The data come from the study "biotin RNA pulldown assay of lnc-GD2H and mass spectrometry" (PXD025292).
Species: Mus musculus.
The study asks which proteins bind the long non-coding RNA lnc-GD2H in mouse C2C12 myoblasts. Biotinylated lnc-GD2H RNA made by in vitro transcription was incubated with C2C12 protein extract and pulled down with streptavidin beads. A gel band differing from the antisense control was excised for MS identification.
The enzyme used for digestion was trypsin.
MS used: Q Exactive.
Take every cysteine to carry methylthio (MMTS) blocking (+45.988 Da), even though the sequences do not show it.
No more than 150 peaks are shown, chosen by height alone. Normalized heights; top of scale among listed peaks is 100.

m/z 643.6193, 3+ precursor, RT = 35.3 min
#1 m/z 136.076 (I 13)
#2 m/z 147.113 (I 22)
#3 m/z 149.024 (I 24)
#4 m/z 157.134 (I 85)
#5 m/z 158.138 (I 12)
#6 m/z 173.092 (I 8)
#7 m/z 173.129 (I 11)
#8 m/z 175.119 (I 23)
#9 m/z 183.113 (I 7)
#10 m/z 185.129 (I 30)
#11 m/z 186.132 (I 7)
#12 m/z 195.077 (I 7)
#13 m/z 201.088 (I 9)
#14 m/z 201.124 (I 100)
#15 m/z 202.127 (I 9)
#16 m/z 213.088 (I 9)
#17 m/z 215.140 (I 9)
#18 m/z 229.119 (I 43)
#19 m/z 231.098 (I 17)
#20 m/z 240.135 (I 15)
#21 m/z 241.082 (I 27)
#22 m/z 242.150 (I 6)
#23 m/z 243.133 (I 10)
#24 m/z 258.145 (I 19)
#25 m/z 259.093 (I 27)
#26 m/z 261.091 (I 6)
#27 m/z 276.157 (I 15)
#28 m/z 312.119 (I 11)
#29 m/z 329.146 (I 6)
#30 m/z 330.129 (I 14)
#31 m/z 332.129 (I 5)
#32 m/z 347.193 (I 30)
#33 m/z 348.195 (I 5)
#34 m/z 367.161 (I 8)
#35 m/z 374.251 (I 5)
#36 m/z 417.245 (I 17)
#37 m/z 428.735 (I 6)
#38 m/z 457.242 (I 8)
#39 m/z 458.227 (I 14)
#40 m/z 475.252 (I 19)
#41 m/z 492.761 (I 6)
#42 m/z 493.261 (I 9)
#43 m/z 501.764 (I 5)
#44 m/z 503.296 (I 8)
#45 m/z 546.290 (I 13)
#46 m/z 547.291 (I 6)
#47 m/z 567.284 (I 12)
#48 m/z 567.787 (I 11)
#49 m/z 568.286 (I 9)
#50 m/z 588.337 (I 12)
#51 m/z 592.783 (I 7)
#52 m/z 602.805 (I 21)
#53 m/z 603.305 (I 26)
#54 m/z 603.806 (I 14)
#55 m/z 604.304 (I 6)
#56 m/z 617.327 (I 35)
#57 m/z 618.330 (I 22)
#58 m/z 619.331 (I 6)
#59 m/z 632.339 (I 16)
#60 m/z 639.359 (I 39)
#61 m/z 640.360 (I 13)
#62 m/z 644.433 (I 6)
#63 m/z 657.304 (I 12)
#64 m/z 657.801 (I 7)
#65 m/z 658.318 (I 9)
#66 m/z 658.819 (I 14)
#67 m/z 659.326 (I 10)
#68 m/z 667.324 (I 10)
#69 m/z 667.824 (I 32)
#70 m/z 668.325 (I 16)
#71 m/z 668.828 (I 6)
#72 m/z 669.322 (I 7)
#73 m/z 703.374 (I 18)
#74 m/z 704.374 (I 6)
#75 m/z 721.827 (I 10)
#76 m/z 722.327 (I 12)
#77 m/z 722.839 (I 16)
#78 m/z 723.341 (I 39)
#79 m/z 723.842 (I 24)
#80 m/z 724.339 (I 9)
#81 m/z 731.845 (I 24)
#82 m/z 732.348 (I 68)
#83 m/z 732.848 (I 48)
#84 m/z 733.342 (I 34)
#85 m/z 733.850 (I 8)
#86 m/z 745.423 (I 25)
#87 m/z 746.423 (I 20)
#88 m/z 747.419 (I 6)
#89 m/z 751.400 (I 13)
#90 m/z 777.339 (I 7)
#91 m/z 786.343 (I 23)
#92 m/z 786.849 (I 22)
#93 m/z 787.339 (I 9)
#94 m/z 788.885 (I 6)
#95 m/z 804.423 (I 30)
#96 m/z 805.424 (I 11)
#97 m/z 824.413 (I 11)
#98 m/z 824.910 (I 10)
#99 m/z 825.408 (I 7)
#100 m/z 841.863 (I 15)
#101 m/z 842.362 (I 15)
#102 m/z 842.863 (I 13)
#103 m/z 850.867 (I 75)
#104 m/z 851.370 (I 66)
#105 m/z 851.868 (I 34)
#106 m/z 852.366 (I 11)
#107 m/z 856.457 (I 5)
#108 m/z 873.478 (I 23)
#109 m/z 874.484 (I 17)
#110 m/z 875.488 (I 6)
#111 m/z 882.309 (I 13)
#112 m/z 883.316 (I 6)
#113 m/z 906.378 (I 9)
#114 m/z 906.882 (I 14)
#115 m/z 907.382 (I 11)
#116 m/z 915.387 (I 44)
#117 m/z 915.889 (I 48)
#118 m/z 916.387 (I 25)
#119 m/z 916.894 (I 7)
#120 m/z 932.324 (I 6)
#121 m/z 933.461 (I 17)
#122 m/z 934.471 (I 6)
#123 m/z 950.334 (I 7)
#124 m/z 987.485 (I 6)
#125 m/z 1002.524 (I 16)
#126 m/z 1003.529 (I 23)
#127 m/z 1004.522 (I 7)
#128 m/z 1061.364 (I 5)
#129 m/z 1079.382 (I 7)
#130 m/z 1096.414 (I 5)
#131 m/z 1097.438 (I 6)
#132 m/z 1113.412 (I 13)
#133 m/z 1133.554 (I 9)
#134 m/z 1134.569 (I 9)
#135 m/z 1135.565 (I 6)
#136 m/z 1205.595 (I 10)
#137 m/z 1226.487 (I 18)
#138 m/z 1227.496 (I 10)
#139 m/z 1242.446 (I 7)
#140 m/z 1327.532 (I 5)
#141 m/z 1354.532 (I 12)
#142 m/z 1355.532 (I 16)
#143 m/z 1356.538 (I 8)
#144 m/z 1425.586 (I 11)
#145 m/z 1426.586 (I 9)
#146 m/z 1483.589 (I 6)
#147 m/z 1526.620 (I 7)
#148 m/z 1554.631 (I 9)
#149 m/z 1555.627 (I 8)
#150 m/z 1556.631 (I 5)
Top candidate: VEEEEERCQYLQAEK
Conf.: 99%
PTMs: only the fixed ones | Elemental formula: C79H125N21O31S2 | Bond coverage: 12 of 14 | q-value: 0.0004 | Species: Mus musculus
Fragment matches: 147.11 = y1 +K; 276.16 = y2 +E; 347.19 = y3 +A; 475.25 = y4 +Q; 588.34 = y5 +L; 751.40 = y6 +Y; 592.78 = y9 2+ +RCQ; 657.30 = y10 2+ +E; 721.83 = y11 2+ +E; 786.34 = y12 2+ +E; 850.87 = y13 2+ +E; 915.39 = y14 2+ +E; 229.12 = b2 +VE; 258.15 = y2-H2O; 457.24 = y4-H2O; 458.23 = y4-NH3; 777.34 = y12-H2O 2+; 841.86 = y13-H2O 2+; 906.38 = y14-H2O 2+; 906.88 = y14-NH3 2+; 201.12 = a2; 329.15 = int. QAE; 136.08 = immonium Y; 202.13 = a2 M+1; 348.20 = y3 M+1; 657.80 = y10 2+ M+1; 722.33 = y11 2+ M+1; 786.85 = y12 2+ M+1; 842.36 = y13-H2O 2+ M+1; 842.86 = y13-H2O 2+ M+2; 851.37 = y13 2+ M+1; 851.87 = y13 2+ M+2; 852.37 = y13 2+ M+3; 907.38 = y14-NH3 2+ M+1; 915.89 = y14 2+ M+1; 916.39 = y14 2+ M+2; 916.89 = y14 2+ M+3
Likely also present: KM(+15.99)EDGVGCLETAEEAKR/3 at m/z 643.29, with 175.12 = y1; 374.25 = y3; 503.30 = y4; 632.34 = y5; 703.37 = y6; 804.42 = y7; 933.46 = y8